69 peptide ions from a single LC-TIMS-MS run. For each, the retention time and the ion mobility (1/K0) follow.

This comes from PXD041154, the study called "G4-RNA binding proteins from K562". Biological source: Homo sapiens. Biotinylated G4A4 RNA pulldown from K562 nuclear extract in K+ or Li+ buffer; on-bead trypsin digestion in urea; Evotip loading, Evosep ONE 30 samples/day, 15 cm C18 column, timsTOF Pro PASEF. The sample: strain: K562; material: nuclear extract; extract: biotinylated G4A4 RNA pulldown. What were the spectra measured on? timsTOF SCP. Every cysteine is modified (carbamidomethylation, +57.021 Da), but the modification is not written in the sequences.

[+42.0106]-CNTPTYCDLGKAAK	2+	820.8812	19.7	1.058
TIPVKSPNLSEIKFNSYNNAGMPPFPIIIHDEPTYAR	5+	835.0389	35.4	1.086
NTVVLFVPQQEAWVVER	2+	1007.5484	38.3	1.149
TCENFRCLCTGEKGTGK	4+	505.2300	14.1	0.773
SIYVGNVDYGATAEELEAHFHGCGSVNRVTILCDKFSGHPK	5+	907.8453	32.8	1.090
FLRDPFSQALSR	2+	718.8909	28.2	1.013
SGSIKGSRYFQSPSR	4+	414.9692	13.4	0.755
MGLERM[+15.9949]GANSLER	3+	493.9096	15.1	0.752
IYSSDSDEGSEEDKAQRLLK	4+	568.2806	18.5	0.835
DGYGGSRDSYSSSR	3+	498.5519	10.1	0.780
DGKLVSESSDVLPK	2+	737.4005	19.2	1.014
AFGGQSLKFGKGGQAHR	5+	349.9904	13.4	0.710
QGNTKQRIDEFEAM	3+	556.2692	21.1	0.764
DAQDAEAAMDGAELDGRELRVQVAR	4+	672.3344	27.6	0.909
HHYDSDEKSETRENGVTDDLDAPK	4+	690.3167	12.4	0.910
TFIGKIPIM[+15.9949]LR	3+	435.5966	28.8	0.806
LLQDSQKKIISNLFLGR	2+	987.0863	31.1	1.209
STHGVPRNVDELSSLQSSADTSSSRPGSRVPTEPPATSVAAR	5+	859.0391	20.2	1.040
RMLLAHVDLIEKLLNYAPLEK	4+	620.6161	41.8	0.941
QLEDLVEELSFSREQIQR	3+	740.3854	38.1	0.977
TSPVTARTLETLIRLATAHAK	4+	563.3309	38.6	0.810
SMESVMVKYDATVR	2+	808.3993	24.6	1.113
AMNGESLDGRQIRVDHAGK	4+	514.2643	14.3	0.828
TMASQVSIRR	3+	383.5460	12.9	0.705
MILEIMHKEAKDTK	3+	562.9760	18.0	0.823
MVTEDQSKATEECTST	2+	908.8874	12.0	1.031
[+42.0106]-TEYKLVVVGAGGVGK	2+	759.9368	28.6	1.045
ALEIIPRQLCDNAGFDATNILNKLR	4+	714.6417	39.9	0.978
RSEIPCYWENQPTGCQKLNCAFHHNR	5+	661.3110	21.2	0.919
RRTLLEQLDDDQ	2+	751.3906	24.9	1.016
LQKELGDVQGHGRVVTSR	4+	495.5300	12.3	0.814
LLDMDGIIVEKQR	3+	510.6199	27.6	0.815
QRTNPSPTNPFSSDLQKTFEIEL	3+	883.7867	40.2	0.952
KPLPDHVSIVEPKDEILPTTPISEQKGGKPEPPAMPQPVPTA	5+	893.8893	26.6	1.092
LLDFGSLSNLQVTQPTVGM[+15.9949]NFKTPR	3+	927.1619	35.7	1.064
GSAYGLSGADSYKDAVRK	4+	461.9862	16.8	0.760
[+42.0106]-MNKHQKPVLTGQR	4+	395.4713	10.1	0.735
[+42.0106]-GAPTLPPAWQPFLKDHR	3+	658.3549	35.2	0.826
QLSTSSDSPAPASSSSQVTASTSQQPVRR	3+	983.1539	14.6	1.014
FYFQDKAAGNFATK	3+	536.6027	23.1	0.723
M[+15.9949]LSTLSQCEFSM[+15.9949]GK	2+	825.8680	21.2	1.018
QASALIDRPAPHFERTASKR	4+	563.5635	13.7	0.880
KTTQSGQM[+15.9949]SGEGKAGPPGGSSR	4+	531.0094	5.3	0.828
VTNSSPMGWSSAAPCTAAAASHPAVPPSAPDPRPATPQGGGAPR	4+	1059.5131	22.8	1.105
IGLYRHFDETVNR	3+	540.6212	18.5	0.815
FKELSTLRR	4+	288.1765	13.6	0.659
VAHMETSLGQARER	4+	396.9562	11.8	0.756
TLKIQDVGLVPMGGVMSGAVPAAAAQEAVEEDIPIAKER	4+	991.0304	40.7	1.187
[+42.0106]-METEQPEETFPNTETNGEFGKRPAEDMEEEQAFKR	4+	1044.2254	26.5	1.031
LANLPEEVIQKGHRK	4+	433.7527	16.8	0.740
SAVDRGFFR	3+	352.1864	19.0	0.700
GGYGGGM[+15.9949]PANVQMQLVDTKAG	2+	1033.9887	24.2	1.148
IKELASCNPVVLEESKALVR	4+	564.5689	25.5	0.819
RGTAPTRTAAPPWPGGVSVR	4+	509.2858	19.1	0.881
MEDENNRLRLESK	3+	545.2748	12.7	0.785
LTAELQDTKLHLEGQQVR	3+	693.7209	20.7	0.908
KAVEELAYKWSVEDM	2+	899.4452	30.8	1.099
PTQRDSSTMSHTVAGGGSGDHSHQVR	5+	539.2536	7.8	0.814
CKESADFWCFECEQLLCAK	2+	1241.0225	35.6	1.263
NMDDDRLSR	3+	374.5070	10.8	0.710
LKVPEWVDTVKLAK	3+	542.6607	28.5	0.807
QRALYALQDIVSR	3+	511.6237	28.1	0.751
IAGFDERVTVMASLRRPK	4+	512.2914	23.9	0.765
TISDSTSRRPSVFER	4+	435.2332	14.6	0.792
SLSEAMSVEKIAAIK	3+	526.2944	27.0	0.800
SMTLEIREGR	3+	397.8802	17.8	0.737
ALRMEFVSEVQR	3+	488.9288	24.1	0.756
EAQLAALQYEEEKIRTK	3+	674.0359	24.3	0.910
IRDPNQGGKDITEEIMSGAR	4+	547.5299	23.6	0.825